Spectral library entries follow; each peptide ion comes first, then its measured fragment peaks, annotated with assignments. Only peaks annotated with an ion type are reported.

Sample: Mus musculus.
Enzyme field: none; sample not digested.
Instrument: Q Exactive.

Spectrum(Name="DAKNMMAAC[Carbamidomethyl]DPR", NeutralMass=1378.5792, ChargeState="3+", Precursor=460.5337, ions={272.170: (999, "y2"), 104.053: (315, "Imm-M"), 560.246: (185, "b5"), 689.299: (153, "y6"), 175.118: (151, "y1"), 618.261: (106, "y5"), 547.225: (80, "y4"), 532.250: (75, "a5"), 255.144: (74, "y2-NH3"), 543.219: (69, "b5-NH3"), 691.282: (64, "b6"), 159.075: (60, "a2"), 429.207: (49, "b4")})
Confidence: 0.99

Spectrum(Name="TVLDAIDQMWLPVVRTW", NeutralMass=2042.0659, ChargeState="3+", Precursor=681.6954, ions={757.434: (999, "y6"), 159.091: (240, "Imm-W"), 173.128: (133, "a2"), 561.313: (105, "y4"), 870.519: (105, "y7"), 201.123: (79, "b2"), 660.382: (72, "y5"), 1056.602: (69, "y8"), 987.480: (58, "b9"), 169.134: (47, "internal PV-CO"), 856.434: (42, "b8"), 482.261: (38, "b5-H2O"), 969.469: (34, "b9-H2O"), 197.128: (33, "internal PV"), 462.245: (29, "y3"), 104.053: (28, "Imm-M"), 300.154: (27, "internal LDA"), 244.093: (26, "internal DQ"), 500.272: (25, "b5"), 613.359: (22, "b6"), 452.298: (22, "internal PVVR"), 595.344: (22, "b6-H2O"), 187.086: (20, "y1-H2O"), 740.411: (17, "y6-NH3"), 318.127: (15, "internal MW"), 1187.631: (14, "y9"), 838.430: (12, "b8-H2O"), 375.133: (12, "internal DQM"), 229.118: (12, "internal LD")})
Confidence: 0.99

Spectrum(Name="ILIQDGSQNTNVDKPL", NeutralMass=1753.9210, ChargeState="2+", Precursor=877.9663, ions={229.154: (999, "y2"), 227.175: (992, "b2"), 199.180: (569, "a2"), 1287.619: (419, "y12"), 1398.661: (344, "b13"), 1172.586: (291, "y11"), 242.149: (204, "internal IQ"), 244.128: (194, "internal DK"), 357.247: (149, "y3"), 472.278: (147, "y4"), 357.176: (143, "internal IQD"), 216.097: (138, "internal SQ"), 1415.677: (132, "y13"), 1115.576: (111, "y10"), 101.069: (106, "Imm-Q"), 244.091: (101, "internal QD"), 340.259: (91, "b3")})
Confidence: 0.99

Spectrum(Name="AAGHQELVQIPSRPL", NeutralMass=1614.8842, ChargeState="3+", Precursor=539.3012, ions={569.339: (999, "y5"), 707.345: (289, "b7"), 806.413: (216, "b8"), 934.472: (171, "b9"), 679.348: (117, "a7"), 682.424: (99, "y6"), 341.191: (94, "internal PSR"), 594.259: (89, "b6"), 810.482: (77, "y7"), 110.071: (64, "Imm-H"), 472.288: (57, "y4"), 778.423: (56, "a8"), 102.055: (51, "Imm-E"), 229.154: (44, "y2"), 455.260: (43, "y4-NH3"), 1262.701: (41, "y11-NH3")})
Confidence: 0.99

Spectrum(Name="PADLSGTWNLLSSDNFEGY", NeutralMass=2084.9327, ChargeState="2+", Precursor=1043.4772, ions={120.081: (999, "Imm-F"), 284.124: (857, "b3"), 182.081: (683, "y1"), 1055.515: (660, "b10"), 136.076: (634, "Imm-Y"), 277.118: (427, "internal FE"), 624.295: (400, "b7-H2O"), 1037.506: (351, "b10-H2O"), 397.209: (284, "b4"), 239.101: (263, "y2"), 506.187: (256, "internal DNFE"), 159.092: (247, "Imm-W"), 1168.599: (246, "b11"), 484.240: (240, "b5"), 810.373: (235, "b8-H2O"), 350.134: (223, "y3-H2O"), 201.123: (219, "internal LS"), 369.214: (214, "a4"), 262.118: (199, "internal NF"), 169.097: (190, "b2"), 249.122: (188, "internal FE-CO"), 404.140: (183, "internal SSDN"), 942.429: (178, "b9"), 391.160: (162, "internal NFE"), 918.341: (161, "y8")})
Confidence: 0.99

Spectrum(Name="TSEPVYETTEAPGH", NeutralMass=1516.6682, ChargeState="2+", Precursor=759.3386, ions={310.150: (999, "y3"), 1200.551: (750, "y11"), 1004.427: (503, "y9"), 169.133: (418, "internal PV-CO"), 156.076: (377, "y1"), 197.128: (359, "internal PV"), 171.076: (329, "b2-H2O"), 381.186: (289, "y4"), 841.366: (265, "y8"), 300.118: (264, "b3-H2O"), 712.320: (257, "y7"), 102.055: (219, "Imm-E"), 611.276: (169, "y6"), 189.086: (133, "b2"), 136.075: (124, "Imm-Y"), 489.232: (124, "internal EPVY"), 110.071: (123, "Imm-H"), 161.092: (99, "a2")})
Confidence: 0.99